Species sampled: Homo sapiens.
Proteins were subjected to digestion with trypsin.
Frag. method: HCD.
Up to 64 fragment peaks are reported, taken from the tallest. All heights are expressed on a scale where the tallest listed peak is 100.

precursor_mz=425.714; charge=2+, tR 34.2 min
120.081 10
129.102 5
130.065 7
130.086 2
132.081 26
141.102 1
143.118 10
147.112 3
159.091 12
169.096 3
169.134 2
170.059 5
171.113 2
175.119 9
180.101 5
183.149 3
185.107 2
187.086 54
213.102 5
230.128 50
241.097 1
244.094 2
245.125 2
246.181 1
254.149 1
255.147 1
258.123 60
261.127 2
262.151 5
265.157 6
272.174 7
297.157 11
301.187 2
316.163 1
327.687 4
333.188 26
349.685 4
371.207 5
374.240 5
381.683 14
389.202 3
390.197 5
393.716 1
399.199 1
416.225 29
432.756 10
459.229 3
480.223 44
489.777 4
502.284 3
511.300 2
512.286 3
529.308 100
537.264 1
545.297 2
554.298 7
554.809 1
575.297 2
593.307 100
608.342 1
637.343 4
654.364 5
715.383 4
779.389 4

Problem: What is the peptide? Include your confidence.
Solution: AWLM(+15.99)ASR [0.99]

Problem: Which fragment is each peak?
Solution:
- 175.119: y1
- 262.151: y2
- 333.188: y3
- 480.223: y4
- 593.307: y5
- 297.157: y5++
- 779.389: y6
- 390.197: y6++
- 258.123: b2
- 371.207: b3
- 245.125: y2-NH3
- 316.163: y3-NH3
- 416.225: y4-CH4SO
- 529.308: y5-CH4SO
- 575.297: y5-H2O
- 265.157: y5-CH4SO++
- 715.383: y6-CH4SO
- 381.683: y6-NH3++
- 230.128: a2
- 393.716: precursor-CH4SO++
- 261.127: int LM(+15.99)
- 159.091: imm. W